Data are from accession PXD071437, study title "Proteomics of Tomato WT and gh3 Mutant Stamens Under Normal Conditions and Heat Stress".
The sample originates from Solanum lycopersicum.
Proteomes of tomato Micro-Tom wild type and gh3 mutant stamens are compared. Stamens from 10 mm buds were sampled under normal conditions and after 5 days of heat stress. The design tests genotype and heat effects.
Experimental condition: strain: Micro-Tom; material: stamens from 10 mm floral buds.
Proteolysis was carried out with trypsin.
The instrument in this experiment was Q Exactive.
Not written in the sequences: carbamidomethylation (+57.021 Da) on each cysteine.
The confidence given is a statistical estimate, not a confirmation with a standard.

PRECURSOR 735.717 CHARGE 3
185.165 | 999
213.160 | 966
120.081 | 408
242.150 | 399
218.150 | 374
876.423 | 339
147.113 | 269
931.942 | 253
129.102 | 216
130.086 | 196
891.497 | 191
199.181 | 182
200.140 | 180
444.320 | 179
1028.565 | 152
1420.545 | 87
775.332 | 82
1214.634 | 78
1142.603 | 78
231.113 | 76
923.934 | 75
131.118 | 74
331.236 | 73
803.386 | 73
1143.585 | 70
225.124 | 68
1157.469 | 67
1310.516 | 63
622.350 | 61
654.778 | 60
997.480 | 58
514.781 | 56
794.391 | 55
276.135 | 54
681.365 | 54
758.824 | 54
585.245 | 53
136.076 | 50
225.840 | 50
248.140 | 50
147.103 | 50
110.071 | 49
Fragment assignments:
  147.113 y1 +K
  218.150 y2 +A
  331.236 y3 +L
  444.320 y4 +L
  891.497 y8
  1028.565 y9 +H
  514.781 y9^2+
  1142.603 y10 +N
  876.423 y15^2+
  213.160 b2 +VL
  129.102 y1-H2O
  130.086 y1-NH3
  200.140 y2-H2O
  794.391 y14-NH3^2+
  931.942 y16-NH3^2+
  185.165 a2
  242.150 internal-IQ
  248.140 internal-QF-CO
  276.135 internal-QF
  110.071 imm H
  120.081 imm F
Proposed peptide: VLIQFEDFANHNAFDLLAK
Reliability: confident, 99%
Modified residues: none
Chemical formula: C103H153N25O29
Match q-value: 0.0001